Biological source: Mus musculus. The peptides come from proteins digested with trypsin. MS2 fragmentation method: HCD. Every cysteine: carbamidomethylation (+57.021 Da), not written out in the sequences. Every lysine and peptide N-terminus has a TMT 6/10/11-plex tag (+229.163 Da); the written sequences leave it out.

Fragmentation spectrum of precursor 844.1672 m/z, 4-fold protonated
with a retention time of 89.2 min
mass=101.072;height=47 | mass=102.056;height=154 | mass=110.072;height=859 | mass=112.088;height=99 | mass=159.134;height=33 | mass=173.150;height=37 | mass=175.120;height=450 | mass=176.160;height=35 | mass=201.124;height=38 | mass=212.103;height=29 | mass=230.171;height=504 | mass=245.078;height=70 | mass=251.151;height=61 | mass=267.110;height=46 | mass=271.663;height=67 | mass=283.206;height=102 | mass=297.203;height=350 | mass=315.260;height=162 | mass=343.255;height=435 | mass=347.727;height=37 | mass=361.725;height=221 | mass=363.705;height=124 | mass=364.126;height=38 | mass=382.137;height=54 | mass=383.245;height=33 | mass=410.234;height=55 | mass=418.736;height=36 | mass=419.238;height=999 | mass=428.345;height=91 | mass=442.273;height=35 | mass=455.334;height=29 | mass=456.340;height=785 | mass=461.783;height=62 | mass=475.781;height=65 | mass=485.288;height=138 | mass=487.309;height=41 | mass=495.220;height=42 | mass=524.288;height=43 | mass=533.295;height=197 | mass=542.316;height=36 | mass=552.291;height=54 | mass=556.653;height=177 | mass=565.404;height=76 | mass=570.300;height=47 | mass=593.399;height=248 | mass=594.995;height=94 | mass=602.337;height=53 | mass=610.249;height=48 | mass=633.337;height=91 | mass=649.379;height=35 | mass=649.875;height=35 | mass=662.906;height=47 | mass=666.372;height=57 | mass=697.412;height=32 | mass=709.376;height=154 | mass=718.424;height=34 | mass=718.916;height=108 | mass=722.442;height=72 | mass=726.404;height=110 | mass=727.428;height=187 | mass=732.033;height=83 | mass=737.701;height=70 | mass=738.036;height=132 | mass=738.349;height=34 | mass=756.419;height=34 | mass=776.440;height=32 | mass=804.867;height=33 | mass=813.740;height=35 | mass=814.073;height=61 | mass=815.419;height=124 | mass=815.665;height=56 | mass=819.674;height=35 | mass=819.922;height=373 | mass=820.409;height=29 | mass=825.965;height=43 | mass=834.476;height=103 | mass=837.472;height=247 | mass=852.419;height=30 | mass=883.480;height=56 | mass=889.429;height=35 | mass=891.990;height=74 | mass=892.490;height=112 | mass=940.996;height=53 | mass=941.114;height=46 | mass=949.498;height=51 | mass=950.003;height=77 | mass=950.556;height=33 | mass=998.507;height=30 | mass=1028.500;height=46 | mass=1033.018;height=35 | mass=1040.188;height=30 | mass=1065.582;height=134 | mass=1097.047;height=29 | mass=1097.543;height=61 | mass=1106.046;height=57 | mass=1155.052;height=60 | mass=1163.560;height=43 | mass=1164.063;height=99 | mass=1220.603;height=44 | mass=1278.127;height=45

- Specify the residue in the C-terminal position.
  Arginine, symbol R.

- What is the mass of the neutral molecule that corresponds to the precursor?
  M = (m/z − 1.00728) × 4 = 3372.640 Da.

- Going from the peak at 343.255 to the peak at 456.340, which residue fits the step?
  The residue matching the gap of 113.085 is leucine or isoleucine (L/I), residue mass 113.084.

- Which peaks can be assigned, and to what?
  419.238: b5^2+ | 110.072: imm. H | 456.340: b2 | 230.171: tag ion | 175.120: y1 | 343.255: b1 | 297.203: b3^2+ | 593.399: b3 | 837.472: b5 | 361.725: b4^2+ | 533.295: b7^2+ | 727.428: y10^2+ | 556.653: y12^3+ | 315.260: a1 | 102.056: imm. E | 709.376: y6-NH3 | 485.288: y10^3+ | 1065.582: b7 | 363.705: y6^2+ | 892.490: y13^2+ isotope | 726.404: y6 | 718.916: y10-NH3^2+ | 834.476: y12^2+ | 112.088: imm. R-NH3 | 1164.063: y18-H3PO4^2+ isotope | 594.995: y13^3+ | 633.337: y14^3+ | 428.345: a2 | 950.003: y14^2+ isotope | 565.404: a3 | 891.990: y13^2+ | 722.442: b4 | 245.078: internal ED | 271.663: y4^2+ | 475.781: b6^2+ | 251.151: internal LH | 1106.046: y17-H3PO4^2+ | 883.480: y13-NH3^2+ | 410.234: b5-H2O^2+ | 382.137: internal HED | 552.291: internal PSPNR | 940.996: y14-NH3^2+ | 602.337: internal DEK | 949.498: y14^2+ | 101.072: imm. Q | 662.906: y9^2+ | 267.110: internal HE | 1163.560: y18-H3PO4^2+ | 825.965: y12-NH3^2+ | 524.288: b7-H2O^2+ | 495.220: internal LHED | 487.309: internal EK | 364.126: internal HED-H2O | 542.316: y4 | 442.273: y9^3+ | 819.674: precursor-H3PO4^4+ | 718.424: y10-H2O^2+ | 950.556: b6 | 804.867: b12-H3PO4^2+ | 998.507: y15-NH3^2+ | 212.103: internal PN

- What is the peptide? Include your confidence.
  LLHEDLDES(+79.97)DDDVDEKLQPSPNRR
Match confidence: 99%

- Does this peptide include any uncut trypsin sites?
  n = 2; after K16 and R23.